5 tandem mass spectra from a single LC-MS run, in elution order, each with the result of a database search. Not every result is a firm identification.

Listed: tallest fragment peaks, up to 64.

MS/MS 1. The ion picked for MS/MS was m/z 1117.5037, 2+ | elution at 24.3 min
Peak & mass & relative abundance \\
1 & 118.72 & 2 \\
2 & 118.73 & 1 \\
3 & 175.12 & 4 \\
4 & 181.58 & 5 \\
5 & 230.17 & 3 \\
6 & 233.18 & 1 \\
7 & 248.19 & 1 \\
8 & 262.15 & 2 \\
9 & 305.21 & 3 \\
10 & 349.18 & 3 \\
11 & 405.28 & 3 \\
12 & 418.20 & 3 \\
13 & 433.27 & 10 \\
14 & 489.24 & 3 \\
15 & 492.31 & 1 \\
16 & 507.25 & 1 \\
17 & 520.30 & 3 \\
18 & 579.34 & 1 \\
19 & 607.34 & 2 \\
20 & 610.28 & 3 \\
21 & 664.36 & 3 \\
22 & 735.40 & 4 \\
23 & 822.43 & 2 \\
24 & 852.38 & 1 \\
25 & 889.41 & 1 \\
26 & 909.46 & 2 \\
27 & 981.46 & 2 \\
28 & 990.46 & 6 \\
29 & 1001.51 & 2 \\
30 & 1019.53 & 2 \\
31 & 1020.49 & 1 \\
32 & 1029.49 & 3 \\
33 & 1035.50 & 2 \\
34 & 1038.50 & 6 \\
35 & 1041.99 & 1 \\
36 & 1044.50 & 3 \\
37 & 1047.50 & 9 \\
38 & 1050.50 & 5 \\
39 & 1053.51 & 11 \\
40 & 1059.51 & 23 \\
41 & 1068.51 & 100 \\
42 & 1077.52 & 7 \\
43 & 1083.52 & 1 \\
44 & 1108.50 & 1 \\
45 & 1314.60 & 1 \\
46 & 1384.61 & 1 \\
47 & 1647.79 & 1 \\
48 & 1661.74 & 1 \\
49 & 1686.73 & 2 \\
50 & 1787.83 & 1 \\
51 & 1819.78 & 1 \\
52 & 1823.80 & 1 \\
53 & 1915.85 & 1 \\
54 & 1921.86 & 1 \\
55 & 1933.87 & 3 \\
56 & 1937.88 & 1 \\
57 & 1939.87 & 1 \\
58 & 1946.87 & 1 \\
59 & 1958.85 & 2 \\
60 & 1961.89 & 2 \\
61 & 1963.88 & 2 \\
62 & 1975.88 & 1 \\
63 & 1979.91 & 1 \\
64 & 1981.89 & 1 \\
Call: [+304.2071]-QSSGASSSSFSSSRAS[+79.9663]SSR (0.75); else [+304.2071]-QSSGASSSSFS[+79.9663]SSRASSSR (0.10); else [+304.2071]-QSSGASSSSFSS[+79.9663]SRASSSR (0.05); else [+304.2071]-QSSGASSSSFSSS[+79.9663]RASSSR (0.05)
The fragments leave the site open.
Species: Mus musculus
Ion assignments under the best match: precursor-H3PO4++ = 1068.51; y10-H3PO4 = 1053.51; b1 = 433.27; y1 = 175.12; b5 = 735.40; y5-H3PO4 = 489.24; intact tag = 305.21; y3 = 349.18; y4-H3PO4 = 418.20; b2 = 520.30; a1 = 405.28; b4 = 664.36; b6 = 822.43; y2 = 262.15; b7 = 909.46; b18-H3PO4++ = 981.46; b3 = 607.34; precursor-H2O++ = 1108.50; b9 = 1083.52; a2 = 492.31; b16-H3PO4 = 1787.83; b14 = 1647.79; y13-H3PO4 = 1314.60; a3 = 579.34; y18-H3PO4++ = 852.38

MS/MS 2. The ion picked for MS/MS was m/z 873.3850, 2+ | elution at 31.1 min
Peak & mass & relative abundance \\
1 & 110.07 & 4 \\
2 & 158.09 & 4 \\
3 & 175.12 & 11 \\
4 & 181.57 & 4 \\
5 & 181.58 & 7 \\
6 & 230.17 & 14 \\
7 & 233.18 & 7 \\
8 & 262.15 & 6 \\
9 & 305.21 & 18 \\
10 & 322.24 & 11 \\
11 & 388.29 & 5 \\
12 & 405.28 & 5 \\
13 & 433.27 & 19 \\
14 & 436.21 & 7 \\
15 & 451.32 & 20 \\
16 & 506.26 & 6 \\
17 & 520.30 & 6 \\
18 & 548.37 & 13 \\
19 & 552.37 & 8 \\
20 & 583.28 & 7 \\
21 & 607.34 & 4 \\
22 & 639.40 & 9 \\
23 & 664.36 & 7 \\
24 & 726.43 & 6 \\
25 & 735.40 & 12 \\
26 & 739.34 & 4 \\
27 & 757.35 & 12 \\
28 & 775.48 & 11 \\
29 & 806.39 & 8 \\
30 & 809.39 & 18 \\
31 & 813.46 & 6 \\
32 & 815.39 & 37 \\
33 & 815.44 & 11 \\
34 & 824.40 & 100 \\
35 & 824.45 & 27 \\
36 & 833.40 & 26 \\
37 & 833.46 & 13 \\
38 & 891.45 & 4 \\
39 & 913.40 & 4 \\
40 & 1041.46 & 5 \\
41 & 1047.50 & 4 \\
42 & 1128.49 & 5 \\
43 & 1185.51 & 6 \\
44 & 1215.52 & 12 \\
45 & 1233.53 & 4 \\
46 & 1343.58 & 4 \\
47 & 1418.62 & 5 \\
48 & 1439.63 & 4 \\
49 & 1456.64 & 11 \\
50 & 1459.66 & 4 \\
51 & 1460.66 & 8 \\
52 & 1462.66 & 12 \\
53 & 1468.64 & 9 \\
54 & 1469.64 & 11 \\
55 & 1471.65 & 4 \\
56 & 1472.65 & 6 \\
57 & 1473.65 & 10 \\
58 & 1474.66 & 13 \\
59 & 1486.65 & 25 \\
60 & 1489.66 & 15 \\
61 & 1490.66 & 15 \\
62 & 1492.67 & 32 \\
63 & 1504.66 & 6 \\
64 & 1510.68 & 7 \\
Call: [+304.2071]-QSSGASS[+79.9663]SSFSSSR (0.60); else [+304.2071]-QSSGAS[+79.9663]SSSFSSSR (0.25); else [+304.2071]-QSSGASSSS[+79.9663]FSSSR (0.05); else [+304.2071]-QSSGASSS[+79.9663]SFSSSR (0.05)
The fragments leave the site open.
Species: Mus musculus
Ion assignments under the best match: precursor-H3PO4++ = 824.40; b1 = 433.27; intact tag = 305.21; y7 = 757.35; b5 = 735.40; y13-H3PO4 = 1215.52; y1 = 175.12; y5 = 583.28; y4 = 436.21; b4 = 664.36; y2 = 262.15; b2 = 520.30; y11-H3PO4 = 1041.46; a1 = 405.28; y12-H3PO4 = 1128.49; y7-H2O = 739.34; y1-NH3 = 158.09; b3 = 607.34; y9-H3PO4 = 913.40; b7-H3PO4 = 891.45

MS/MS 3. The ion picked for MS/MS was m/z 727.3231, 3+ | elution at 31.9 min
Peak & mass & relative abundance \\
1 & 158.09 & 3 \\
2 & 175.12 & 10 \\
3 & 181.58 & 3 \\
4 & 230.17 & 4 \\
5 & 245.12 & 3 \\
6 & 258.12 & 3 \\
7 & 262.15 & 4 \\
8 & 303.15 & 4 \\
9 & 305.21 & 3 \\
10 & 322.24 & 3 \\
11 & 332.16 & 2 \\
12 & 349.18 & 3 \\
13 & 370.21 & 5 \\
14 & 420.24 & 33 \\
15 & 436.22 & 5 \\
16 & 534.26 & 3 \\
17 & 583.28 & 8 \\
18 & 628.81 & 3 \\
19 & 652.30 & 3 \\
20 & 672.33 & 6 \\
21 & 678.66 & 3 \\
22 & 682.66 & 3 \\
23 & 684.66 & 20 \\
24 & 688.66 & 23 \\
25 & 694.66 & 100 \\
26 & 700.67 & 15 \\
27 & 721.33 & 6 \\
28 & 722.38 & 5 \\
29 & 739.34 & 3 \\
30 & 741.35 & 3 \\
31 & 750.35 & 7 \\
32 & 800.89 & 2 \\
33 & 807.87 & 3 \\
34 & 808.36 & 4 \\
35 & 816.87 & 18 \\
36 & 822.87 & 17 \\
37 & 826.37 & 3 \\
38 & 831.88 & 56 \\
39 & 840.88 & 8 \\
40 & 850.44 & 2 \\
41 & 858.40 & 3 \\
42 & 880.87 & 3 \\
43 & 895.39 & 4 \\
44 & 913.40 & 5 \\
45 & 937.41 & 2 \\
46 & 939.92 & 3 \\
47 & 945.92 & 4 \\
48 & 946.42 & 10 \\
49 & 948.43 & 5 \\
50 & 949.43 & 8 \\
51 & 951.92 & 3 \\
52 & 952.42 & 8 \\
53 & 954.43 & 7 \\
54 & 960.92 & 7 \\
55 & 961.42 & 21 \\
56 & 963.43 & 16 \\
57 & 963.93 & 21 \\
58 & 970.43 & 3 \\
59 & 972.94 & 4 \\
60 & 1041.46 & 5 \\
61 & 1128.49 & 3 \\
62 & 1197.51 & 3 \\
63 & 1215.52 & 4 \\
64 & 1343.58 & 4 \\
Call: [+304.2071]-DYRQSSGASSSS[+79.9663]FSSSR (0.75); else [+304.2071]-DYRQSSGASSS[+79.9663]SFSSSR (0.20)
The fragments leave the site open.
Species: Mus musculus
Ion assignments under the best match: precursor-H3PO4+++ = 694.66; y16-H3PO4++ = 831.88; b1 = 420.24; y1 = 175.12; y5 = 583.28; b12-H3PO4++ = 750.35; b10++ = 672.33; precursor-H2O+++ = 721.33; b3++ = 370.21; y4 = 436.22; b3-NH3 = 722.38; y9-H3PO4 = 913.40; y11-H3PO4 = 1041.46; y14-H3PO4 = 1343.58; y13-H3PO4 = 1215.52; y2 = 262.15; y2-NH3 = 245.12; y1-NH3 = 158.09; y8-H3PO4 = 826.37; y3 = 349.18; y12-H3PO4 = 1128.49; b9++ = 628.81; y16++ = 880.87; y7-H3PO4 = 739.34; intact tag = 305.21; y6-H3PO4 = 652.30; b4-NH3 = 850.44; y3-NH3 = 332.16

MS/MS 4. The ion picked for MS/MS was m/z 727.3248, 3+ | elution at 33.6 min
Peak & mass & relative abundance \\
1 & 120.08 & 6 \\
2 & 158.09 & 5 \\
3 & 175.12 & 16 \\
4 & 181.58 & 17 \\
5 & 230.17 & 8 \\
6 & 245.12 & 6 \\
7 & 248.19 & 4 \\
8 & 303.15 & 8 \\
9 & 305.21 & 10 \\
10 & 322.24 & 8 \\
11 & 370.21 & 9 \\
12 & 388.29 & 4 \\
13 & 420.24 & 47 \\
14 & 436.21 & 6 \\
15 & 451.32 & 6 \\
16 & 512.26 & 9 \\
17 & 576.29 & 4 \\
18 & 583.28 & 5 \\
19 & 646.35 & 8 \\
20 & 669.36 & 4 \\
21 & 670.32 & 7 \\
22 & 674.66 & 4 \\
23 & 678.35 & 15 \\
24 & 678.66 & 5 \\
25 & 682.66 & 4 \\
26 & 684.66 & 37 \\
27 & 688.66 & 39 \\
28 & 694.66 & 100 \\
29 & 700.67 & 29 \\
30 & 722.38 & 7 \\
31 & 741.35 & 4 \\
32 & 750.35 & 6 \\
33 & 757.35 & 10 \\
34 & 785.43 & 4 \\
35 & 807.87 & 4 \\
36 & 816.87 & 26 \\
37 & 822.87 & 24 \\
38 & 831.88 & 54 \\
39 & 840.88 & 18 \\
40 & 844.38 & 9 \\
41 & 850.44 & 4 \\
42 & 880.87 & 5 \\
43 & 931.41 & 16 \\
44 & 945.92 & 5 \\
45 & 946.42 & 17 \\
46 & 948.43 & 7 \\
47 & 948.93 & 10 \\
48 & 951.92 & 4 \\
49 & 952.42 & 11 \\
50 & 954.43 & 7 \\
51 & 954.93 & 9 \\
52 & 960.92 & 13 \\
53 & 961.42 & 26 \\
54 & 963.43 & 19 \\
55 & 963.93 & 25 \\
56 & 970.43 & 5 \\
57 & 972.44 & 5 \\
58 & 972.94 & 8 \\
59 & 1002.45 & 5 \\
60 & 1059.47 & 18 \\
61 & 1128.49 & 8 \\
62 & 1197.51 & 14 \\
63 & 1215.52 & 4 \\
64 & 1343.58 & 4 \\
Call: [+304.2071]-DYRQSS[+79.9663]GASSSSFSSSR (0.85); else [+304.2071]-DYRQS[+79.9663]SGASSSSFSSSR (0.10)
The fragments leave the site open.
Calculated monoisotopic mass: 2178.9504 Da | Bonds covered: 11 of 16 | Species: Mus musculus
Ion assignments under the best match: precursor-H3PO4+++ = 694.66; y16-H3PO4++ = 831.88; b1 = 420.24; y11 = 1059.47; y1 = 175.12; y9 = 931.41; y7 = 757.35; intact tag = 305.21; b6-H3PO4++ = 512.26; y8 = 844.38; b3++ = 370.21; y12-H3PO4 = 1128.49; y6 = 670.32; b3-NH3 = 722.38; y4 = 436.21; F immonium = 120.08; y2-NH3 = 245.12; b12-H3PO4++ = 750.35; y10 = 1002.45; y16++ = 880.87; y5 = 583.28; y1-NH3 = 158.09; y13-H3PO4 = 1215.52; y14-H3PO4 = 1343.58; b4-NH3 = 850.44; b8-H3PO4++ = 576.29

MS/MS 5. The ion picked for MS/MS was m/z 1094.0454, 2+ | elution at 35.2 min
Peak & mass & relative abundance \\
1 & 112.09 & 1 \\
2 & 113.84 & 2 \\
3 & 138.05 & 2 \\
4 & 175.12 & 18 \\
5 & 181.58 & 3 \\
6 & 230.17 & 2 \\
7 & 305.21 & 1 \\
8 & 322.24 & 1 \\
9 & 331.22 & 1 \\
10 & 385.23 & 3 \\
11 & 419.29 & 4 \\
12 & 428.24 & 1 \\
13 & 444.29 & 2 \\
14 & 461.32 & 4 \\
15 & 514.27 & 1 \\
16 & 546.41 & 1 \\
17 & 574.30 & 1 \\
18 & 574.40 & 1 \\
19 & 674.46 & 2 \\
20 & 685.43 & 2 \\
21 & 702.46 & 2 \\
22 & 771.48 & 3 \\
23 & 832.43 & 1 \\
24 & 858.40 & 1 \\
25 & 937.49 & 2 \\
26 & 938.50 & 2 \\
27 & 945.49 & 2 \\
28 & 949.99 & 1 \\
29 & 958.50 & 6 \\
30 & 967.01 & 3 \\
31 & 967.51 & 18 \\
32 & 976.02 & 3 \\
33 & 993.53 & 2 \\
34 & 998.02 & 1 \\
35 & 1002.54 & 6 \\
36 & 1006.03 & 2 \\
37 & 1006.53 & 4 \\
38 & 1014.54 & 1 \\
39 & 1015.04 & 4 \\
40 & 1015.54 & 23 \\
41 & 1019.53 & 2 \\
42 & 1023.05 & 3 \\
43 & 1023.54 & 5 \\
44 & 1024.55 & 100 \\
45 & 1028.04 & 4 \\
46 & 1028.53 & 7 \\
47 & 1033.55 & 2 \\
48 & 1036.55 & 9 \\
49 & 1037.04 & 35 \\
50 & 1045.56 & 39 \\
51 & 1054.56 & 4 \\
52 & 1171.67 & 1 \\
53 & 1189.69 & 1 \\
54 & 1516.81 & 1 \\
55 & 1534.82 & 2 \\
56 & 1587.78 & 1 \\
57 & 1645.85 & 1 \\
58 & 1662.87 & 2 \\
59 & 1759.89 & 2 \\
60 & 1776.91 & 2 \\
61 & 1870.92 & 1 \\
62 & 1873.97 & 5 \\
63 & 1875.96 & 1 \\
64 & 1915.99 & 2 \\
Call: [+304.2071]-RLQSIGTENT[+79.9663]EENRR (0.75); else [+304.2071]-RLQS[+79.9663]IGTENTEENRR (0.10)
The fragments leave the site open.
Ion assignments under the best match: y1 = 175.12; b1 = 461.32; b4-H2O = 771.48; b3 = 702.46; b3-NH3 = 685.43; a3 = 674.46; b8 = 1189.69; y3-NH3 = 428.24; a2 = 546.41; intact tag = 305.21; R-NH3 immonium = 112.09; y4 = 574.30; y2 = 331.22; b8-H2O = 1171.67; b2 = 574.40

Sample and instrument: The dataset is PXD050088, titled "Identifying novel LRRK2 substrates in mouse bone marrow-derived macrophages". Species: Mus musculus. Experimental condition: material: bone marrow-derived macrophages. The enzyme used for digestion was trypsin. Note that the data were acquired on Orbitrap Eclipse with HCD fragmentation.